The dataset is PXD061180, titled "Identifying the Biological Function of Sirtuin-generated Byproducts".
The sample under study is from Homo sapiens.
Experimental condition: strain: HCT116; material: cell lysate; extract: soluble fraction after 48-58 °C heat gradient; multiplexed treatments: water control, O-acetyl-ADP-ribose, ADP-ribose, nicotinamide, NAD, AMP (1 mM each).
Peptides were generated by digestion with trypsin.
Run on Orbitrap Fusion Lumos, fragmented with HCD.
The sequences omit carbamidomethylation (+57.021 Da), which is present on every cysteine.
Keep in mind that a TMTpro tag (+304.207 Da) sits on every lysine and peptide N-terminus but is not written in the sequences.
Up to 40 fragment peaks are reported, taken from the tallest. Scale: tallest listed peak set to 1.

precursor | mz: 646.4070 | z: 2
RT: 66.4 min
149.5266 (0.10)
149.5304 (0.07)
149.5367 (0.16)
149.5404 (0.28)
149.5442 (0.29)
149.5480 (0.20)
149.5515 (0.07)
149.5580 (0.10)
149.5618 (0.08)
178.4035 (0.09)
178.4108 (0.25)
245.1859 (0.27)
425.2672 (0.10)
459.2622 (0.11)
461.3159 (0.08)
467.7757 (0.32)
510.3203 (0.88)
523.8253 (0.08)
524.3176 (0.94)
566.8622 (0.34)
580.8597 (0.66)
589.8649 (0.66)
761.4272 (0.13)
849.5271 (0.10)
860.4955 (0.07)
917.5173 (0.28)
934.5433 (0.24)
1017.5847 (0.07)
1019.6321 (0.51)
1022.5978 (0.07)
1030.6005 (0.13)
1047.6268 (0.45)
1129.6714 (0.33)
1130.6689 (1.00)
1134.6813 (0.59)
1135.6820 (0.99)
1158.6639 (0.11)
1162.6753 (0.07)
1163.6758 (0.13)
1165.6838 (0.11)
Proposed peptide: RPYGVGLLI (0.98)
Theoretical neutral mass: 1290.7984 Da
Explained intensity: 36%
From protein: Proteasome subunit alpha type-1 (PSMA1, P25786)
Residues: 126-134
Observed mass: 1290.799 Da
Order not fixed by the main ion series: P2-G6
Marked peaks:
149.5266 (0.10) (?)
149.5304 (0.07) (?)
149.5367 (0.16) (?)
149.5404 (0.28) (?)
149.5442 (0.29) (?)
149.5480 (0.20) (?)
149.5515 (0.07) (?)
149.5580 (0.10) (?)
149.5618 (0.08) (?)
178.4035 (0.09) (?)
178.4108 (0.25) (?)
245.1859 (0.27) (y2)
425.2672 (0.10) (?)
459.2622 (0.11) (b6-NH3++)
461.3159 (0.08) (b1)
467.7757 (0.32) (b6++)
510.3203 (0.88) (?)
523.8253 (0.08) (?)
524.3176 (0.94) (b7++)
566.8622 (0.34) (?)
580.8597 (0.66) (b8++)
589.8649 (0.66) (?)
761.4272 (0.13) (b4-NH3)
849.5271 (0.10) (?)
860.4955 (0.07) (b5-NH3)
917.5173 (0.28) (b6-NH3)
934.5433 (0.24) (b6)
1017.5847 (0.07) (?)
1019.6321 (0.51) (a7)
1022.5978 (0.07) (?)
1030.6005 (0.13) (b7-NH3)
1047.6268 (0.45) (b7)
1129.6714 (0.33) (?)
1130.6689 (1.00) (?)
1134.6813 (0.59) (?)
1135.6820 (0.99) (?)
1158.6639 (0.11) (?)
1162.6753 (0.07) (?)
1163.6758 (0.13) (?)
1165.6838 (0.11) (?)